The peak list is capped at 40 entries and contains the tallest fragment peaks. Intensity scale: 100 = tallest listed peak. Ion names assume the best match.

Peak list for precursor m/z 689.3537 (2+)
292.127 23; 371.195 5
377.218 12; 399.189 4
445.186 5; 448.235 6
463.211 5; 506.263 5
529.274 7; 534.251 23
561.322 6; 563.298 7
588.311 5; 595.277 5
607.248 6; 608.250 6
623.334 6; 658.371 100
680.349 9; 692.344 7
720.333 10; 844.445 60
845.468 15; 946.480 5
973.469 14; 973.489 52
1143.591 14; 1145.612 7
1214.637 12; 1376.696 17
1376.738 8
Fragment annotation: y3+ +LC(cam)R (448.235), y4+ +L (561.322), y5+ +P (658.371), y6+ +W (844.445), y7+ +E (973.489), y9+ +GI (1143.591), y10+ +A (1214.637), b3+ +YAG (292.127), b5+ +IE (534.251), b6+ +W (720.333), y9-H2O++ (563.298), a5+ (506.263), p-H2O++ (680.349)
First choice: YAGIEWPLLC(cam)R
Reliability: 0.99
Competing matches: none
Theoretical neutral mass: 1376.6911 Da
Error: +1.3 ppm
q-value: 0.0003

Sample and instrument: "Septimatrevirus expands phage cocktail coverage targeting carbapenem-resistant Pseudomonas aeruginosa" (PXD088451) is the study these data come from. Protein cleavage by trypsin. Note that the instrument was timsTOF HT.